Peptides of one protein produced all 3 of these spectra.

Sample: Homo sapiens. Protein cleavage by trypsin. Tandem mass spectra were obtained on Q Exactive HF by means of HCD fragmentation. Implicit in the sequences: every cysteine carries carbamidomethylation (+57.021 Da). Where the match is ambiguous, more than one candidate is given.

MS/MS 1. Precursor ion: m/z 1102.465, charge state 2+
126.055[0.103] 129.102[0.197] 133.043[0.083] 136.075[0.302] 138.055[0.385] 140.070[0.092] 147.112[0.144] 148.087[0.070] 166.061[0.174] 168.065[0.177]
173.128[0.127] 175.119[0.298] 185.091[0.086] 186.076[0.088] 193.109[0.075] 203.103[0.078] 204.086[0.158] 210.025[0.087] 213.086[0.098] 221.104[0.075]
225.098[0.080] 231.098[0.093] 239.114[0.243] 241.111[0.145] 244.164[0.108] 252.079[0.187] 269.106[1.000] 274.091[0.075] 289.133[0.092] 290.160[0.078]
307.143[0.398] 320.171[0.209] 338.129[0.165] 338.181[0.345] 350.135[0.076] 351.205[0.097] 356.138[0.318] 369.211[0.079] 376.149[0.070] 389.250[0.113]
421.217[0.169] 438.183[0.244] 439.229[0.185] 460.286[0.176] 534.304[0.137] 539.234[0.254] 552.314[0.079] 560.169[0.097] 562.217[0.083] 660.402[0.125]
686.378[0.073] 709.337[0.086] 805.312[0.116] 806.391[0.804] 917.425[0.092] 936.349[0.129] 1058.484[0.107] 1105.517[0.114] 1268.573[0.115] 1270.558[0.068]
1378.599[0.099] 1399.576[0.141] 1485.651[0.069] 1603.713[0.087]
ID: MHSMNGFMYGNQPGLTMCK - 0.99
Interpreted peaks: y1-H2O at 129.102, immonium C(cam) at 133.043, immonium Y at 136.075, y1 at 147.112, HS internal at 225.098, a2 at 241.111, b2 at 269.106, y2-H2O at 289.133, y2 at 307.143, b3-H2O at 338.129, b3 at 356.138, PGLT internal at 369.211, y3 at 438.183, y4 at 539.234, y6 at 709.337, b7 at 805.312, y7 at 806.391, y8-NH3 at 917.425, b8 at 936.349, y10 at 1105.517, y11 at 1268.573, y14 at 1603.713

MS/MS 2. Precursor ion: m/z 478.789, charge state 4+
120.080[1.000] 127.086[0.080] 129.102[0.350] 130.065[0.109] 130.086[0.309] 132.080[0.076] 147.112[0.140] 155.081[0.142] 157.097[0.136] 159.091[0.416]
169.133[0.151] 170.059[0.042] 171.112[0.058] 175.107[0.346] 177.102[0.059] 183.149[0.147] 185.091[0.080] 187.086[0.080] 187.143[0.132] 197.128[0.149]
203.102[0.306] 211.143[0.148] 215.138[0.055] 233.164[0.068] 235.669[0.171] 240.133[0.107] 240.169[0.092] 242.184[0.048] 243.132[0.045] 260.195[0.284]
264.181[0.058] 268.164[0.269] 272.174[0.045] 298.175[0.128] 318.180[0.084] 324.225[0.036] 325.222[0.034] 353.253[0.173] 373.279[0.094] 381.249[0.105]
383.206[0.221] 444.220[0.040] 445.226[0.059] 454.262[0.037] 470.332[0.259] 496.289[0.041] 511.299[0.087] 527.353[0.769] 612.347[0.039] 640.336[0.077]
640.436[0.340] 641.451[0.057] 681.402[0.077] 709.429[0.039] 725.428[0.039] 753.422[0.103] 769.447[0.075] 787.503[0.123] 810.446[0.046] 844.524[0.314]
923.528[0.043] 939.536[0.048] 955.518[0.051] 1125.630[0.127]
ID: TTIEKPVWLGFLGPIIK - 0.99
Interpreted peaks: immonium F at 120.080, GP-CO internal at 127.086, y1-H2O at 129.102, y1-NH3 at 130.086, y1 at 147.112, GP internal at 155.081, immonium W at 159.091, PV-CO internal at 169.133, LG internal at 171.112, a2 at 175.107, PI-CO internal at 183.149, b2-H2O at 185.091, y3^2 at 187.143, PV internal at 197.128, b2 at 203.102, PI internal at 211.143, TI internal at 215.138, y4^2 at 235.669, y2-H2O at 242.184, IE internal at 243.132, y2 at 260.195, y5^2 at 264.181, LGP internal at 268.164, b3-H2O at 298.175, LGF internal at 318.180, PII internal at 324.225, KPV internal at 325.222, y3 at 373.279, LGPI internal at 381.249, PVW internal at 383.206, b4 at 445.226, EKPV internal at 454.262, y4 at 470.332, PVWL internal at 496.289, KPVW internal at 511.299, y5 at 527.353, y6 at 640.436, b7 at 769.447, y7 at 787.503, y8 at 844.524, b8 at 955.518, b10 at 1125.630

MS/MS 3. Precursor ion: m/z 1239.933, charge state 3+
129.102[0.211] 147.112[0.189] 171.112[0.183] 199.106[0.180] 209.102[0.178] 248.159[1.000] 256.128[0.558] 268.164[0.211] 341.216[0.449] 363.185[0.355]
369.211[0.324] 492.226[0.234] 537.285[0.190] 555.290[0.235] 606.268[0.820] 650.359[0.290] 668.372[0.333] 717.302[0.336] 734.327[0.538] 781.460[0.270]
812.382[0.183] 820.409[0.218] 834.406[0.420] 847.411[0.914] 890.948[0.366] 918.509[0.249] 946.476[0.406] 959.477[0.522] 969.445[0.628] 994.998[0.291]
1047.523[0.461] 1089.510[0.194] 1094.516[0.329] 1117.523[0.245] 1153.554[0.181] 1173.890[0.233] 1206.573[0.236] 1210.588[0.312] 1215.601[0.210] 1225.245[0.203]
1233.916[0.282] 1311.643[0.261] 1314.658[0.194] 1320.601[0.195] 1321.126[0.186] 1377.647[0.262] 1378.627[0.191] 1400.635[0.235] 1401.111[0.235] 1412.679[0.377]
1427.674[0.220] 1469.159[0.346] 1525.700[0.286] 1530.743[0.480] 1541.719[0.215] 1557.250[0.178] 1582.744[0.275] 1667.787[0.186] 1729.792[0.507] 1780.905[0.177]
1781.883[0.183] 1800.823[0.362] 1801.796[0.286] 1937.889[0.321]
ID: TPGIWLLHCHVTDHIHAGMETTYTVLQNEDTK - 0.99
Interpreted peaks: y1-H2O at 129.102, y1 at 147.112, a2 at 171.112, b2 at 199.106, HA internal at 209.102, y2 at 248.159, b3 at 256.128, PGI internal at 268.164, a4 at 341.216, y3 at 363.185, b4 at 369.211, y4 at 492.226, b5-H2O at 537.285, b5 at 555.290, y5 at 606.268, b6-H2O at 650.359, b6 at 668.372, y6-NH3 at 717.302, y6 at 734.327, b7 at 781.460, b14^2 at 834.406, y7 at 847.411, b15^2 at 890.948, b8 at 918.509, y8 at 946.476, b16^2 at 959.477, y17^2 at 969.445, b17^2 at 994.998, y9 at 1047.523, y19^2 at 1094.516, b20^2 at 1153.554, y30^3 at 1173.890, y10 at 1210.588, b10 at 1215.601, p-H2O^3 at 1233.916, y11 at 1311.643, b24-H2O^2 at 1377.647, y24^2 at 1400.635, y12 at 1412.679, y25^2 at 1469.159, y26^2 at 1525.700, b13 at 1530.743, y13 at 1541.719, b14 at 1667.787, y15 at 1729.792, y16 at 1800.823, y17 at 1937.889

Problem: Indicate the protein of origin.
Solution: Ceruloplasmin (CP, P00450).

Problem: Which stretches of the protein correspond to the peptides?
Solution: TTIEKPVWLGFLGPIIK (82-98), MHSMNGFMYGNQPGLTMCK (620-638), TPGIWLLHCHVTDHIHAGMETTYTVLQNEDTK (1032-1063).

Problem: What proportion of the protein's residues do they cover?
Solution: 6% of the sequence (68 out of 1065 residues).